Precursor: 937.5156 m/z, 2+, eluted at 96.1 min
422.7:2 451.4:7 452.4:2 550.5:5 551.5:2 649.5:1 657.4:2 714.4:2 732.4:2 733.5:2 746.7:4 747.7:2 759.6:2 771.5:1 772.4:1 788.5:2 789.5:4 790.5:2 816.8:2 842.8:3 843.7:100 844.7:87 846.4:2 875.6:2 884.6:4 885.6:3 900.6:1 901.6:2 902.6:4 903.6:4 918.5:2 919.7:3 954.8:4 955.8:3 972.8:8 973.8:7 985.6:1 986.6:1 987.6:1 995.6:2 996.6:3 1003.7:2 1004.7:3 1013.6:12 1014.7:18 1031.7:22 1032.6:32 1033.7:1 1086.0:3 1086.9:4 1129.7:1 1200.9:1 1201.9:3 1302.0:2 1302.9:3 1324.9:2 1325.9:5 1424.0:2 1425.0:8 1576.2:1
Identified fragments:
y(1) +K[TMTpro] 451.4
y(2) +V 550.5
y(4) +PV 746.7
y(5) +P 843.7
y(6) +E 972.8
y(7) +L 1086.0
y(9) +TD 1302.0
b(7) 789.5
b(8) +L 902.6
b(9) +E 1031.7
y(6)-H2O 954.8
b(8)-H2O 884.6
b(9)-H2O 1013.6
b(9)-NH3 1014.7
y(1) M+1 452.4
y(2) M+1 551.5
y(4) M+1 747.7
b(7) M+1 790.5
Possible sequences: {"WIGSETDLEPPVVK[TMTpro]": 0.99}
Formula: C80[13C]7H137N17[15N]2O26 | Error: +0.5 ppm | Share of listed intensity explained: 49% | Cleavages seen: 7 of 13 | Source protein: Protein phosphatase 1 regulatory subunit 12A (PPP1R12A, O14974) | Order taken from the database: W1-E5, T6-D7, P11-V12

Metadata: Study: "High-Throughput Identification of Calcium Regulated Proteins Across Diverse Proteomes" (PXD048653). Organism of origin: Homo sapiens. The sample: strain: HEK293T; material: cell lysate, soluble fraction after heating; treatment: thermal gradient 42-62 °C (PISA). Cleaved with trypsin. Run on Orbitrap Eclipse, fragmented with CID. Low-resolution MS/MS; allow 0.5 m/z on fragment masses.